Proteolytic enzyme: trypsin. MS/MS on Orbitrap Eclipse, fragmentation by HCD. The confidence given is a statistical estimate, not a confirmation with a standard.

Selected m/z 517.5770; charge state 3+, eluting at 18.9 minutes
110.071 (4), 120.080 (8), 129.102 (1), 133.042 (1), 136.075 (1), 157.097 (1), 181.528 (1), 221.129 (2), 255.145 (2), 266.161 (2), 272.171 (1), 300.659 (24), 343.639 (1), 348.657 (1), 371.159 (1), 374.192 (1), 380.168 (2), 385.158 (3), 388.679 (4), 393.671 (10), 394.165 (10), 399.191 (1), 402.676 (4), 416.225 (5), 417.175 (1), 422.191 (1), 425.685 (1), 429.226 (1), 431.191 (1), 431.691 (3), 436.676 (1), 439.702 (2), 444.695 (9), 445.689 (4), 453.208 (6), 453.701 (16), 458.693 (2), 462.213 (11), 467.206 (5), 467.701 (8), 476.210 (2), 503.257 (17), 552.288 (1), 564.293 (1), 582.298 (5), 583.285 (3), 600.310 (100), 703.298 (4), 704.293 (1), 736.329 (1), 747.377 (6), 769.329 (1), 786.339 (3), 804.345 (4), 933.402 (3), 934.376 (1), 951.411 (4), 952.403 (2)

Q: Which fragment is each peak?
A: 272.171 y2 +PR | 416.225 y4 +GS | 503.257 y5 +S | 600.310 y6 +P | 300.659 y6(2+) | 747.377 y7 +F | 374.192 y7(2+) | 266.161 b2 +HK | 429.226 b3 +Y | 703.298 b5 +C[+57.0215]N | 804.345 b6 +T | 402.676 b6(2+) | 951.411 b7 +F | 476.210 b7(2+) | 255.145 y2-NH3 | 582.298 y6-H2O | 583.285 y6-NH3 | 343.639 b5-NH3(2+) | 786.339 b6-H2O | 393.671 b6-H2O(2+) | 394.165 b6-NH3(2+) | 933.402 b7-H2O | 467.206 b7-H2O(2+) | 467.701 b7-NH3(2+) | 110.071 imm(H) | 120.080 imm(F) | 133.042 imm(C(cam)) | 136.075 imm(Y)

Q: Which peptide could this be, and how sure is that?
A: HKYC[+57.0215]NTFPSGSPR
Confidence: 99%
Other contenders: -

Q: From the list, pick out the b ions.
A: b2, b3, b5, b6 and b7.